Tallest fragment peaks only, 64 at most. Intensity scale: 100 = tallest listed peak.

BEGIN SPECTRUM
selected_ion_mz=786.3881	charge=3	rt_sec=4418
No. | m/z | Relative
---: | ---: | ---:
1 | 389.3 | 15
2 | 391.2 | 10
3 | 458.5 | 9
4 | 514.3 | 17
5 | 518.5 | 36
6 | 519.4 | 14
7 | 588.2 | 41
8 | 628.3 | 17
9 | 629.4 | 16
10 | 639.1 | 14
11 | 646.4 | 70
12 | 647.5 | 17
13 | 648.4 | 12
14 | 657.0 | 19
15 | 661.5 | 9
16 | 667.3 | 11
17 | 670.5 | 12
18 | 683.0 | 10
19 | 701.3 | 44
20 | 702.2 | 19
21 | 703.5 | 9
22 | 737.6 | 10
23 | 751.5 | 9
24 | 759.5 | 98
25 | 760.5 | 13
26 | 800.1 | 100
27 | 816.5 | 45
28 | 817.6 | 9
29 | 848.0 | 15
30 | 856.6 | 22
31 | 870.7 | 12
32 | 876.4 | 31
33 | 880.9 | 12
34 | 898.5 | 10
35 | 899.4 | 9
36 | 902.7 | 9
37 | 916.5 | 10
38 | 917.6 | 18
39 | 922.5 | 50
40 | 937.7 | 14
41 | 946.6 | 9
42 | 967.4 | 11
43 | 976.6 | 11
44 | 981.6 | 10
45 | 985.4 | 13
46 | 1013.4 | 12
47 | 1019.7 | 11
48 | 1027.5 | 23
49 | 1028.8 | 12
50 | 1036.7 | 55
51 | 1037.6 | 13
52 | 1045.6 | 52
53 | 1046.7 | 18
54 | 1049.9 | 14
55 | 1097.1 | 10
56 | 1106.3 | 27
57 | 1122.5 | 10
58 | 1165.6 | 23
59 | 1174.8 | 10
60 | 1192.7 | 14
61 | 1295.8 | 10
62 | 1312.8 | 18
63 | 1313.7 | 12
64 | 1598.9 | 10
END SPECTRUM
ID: PIVDYIDTQFENYLQEELK (firm)
Modifications: none
Molecular formula: C108H161N23O36
Monoisotopic mass: 2356.1475 Da
Mass error: -2.1 ppm
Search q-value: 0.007
Protein's organism: Rattus norvegicus
Precursor neutral mass: 2356.142 Da
Residues whose order the peaks leave open: P1-D4
Fragment assignments:
389.3,y3
518.5,y4
646.4,y5
759.5,y6
922.5,y7
1036.7,y8
1165.6,y9
1312.8,y10
657.0,y10++
967.4,y15++
588.2,b5
701.3,b6
816.5,b7
917.6,b8
1045.6,b9
1192.7,b10
661.5,b11++
1598.9,b13
800.1,b13++
856.6,b14++
985.4,b16++
1049.9,b17++
1106.3,b18++
1097.1,b18-H2O++
519.4,y4 isotope
647.5,y5 isotope
702.2,b6 isotope
760.5,y6 isotope
817.6,b7 isotope
1037.6,y8 isotope
1046.7,b9 isotope
1313.7,y10 isotope

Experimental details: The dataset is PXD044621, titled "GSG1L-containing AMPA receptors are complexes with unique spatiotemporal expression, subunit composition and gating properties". This sample is of Rattus norvegicus origin. The sample: material: brain membranes; extract: affinity purified protein complexes, in-gel tryptic digest. Digestion: trypsin. Data acquired on LTQ Orbitrap Elite. Fragment m/z values are accurate only to about 0.5.